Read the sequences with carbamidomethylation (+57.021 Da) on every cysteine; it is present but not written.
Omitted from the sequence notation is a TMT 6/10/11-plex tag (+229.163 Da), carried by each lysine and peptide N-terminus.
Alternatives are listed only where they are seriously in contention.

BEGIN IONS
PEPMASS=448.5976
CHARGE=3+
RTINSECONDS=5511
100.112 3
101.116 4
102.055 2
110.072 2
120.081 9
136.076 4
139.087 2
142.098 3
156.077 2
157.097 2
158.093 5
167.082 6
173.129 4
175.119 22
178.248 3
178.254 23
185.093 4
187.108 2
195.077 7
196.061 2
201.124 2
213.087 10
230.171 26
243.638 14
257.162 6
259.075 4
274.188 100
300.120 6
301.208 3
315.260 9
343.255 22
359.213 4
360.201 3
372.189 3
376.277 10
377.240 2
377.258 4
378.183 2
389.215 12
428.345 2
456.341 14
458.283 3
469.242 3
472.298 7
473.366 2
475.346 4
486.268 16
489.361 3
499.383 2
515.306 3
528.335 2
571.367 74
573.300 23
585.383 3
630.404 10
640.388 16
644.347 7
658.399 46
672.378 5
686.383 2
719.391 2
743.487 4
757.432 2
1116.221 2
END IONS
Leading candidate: LLDSISPDVR 0.99
Modified residues: only the fixed ones
Share of listed intensity explained: 76%
Protein: [methyl-Co(III) glycine betaine-specific corrinoid protein]--tetrahydrofolate methyltransferase (mtgA, Q24SP6)
Location: 100-109
Precursor neutral mass: 1342.771 Da
Cleavage: one end was not made by the enzyme
Fragment ions: 157.097: int. SP-CO | 158.093: y1-NH3 | 167.082: int. SP-H2O | 173.129: int. SI-CO | 175.119: y1 | 185.093: int. SP | 201.124: int. SI | 213.087: int. PD | 230.171: intact tag | 243.638: y4²⁺ | 257.162: y2-NH3 | 274.188: y2 | 300.120: int. SPD | 315.260: a1 | 343.255: b1 | 372.189: y3-NH3 | 389.215: y3 | 428.345: a2 | 456.341: b2 | 469.242: y4-NH3 | 486.268: y4 | 571.367: b3 | 573.300: y5 | 630.404: a4 | 640.388: b4-H2O | 658.399: b4 | 686.383: y6

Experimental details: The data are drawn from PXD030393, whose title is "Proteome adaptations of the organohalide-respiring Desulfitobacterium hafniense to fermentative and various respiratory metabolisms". Sample from Desulfitobacterium hafniense DCB-2. Sample details: strain: DCB-2; material: cells; extract: OFF-Gel peptide fraction; fraction: 01. The digest was prepared with trypsin. The fragmentation method was HCD, and the measurements were made on Orbitrap Fusion Lumos.